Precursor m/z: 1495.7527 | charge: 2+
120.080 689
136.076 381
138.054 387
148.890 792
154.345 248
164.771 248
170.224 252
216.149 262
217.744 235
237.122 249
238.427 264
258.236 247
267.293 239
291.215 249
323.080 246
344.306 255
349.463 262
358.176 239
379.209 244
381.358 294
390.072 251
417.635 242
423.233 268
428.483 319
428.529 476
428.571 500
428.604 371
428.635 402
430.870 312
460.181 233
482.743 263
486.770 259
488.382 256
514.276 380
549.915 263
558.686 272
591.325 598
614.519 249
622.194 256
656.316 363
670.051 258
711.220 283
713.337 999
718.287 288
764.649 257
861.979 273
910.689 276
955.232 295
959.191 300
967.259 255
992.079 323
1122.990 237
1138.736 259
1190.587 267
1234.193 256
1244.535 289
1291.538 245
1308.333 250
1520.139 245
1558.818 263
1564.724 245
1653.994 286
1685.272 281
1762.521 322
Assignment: (itraq4)-AYYNGISLFNNPVPYWEVQPATFR
Estimated confidence: high, 90%
Modified residues: an iTRAQ 4-plex tag on the N-terminus | Monoisotopic mass: 2989.4885 Da | Error: +0.8 ppm | Bond coverage: 6 of 23 | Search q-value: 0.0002 | Protein: Biglycan (BGN, P21810) | Location: 330-353 | Observed mass: 2989.491 Da
Peak annotations: y3 at 423.233, y5 at 591.325, b1 at 216.149, b2 at 379.209, b4 at 656.316, b5 at 713.337, a3 at 514.276, F immonium at 120.080, Y immonium at 136.076

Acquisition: The analysed material came from Homo sapiens. Proteins were digested with trypsin. For these measurements the instrument was LTQ Orbitrap and fragmentation was done by HCD.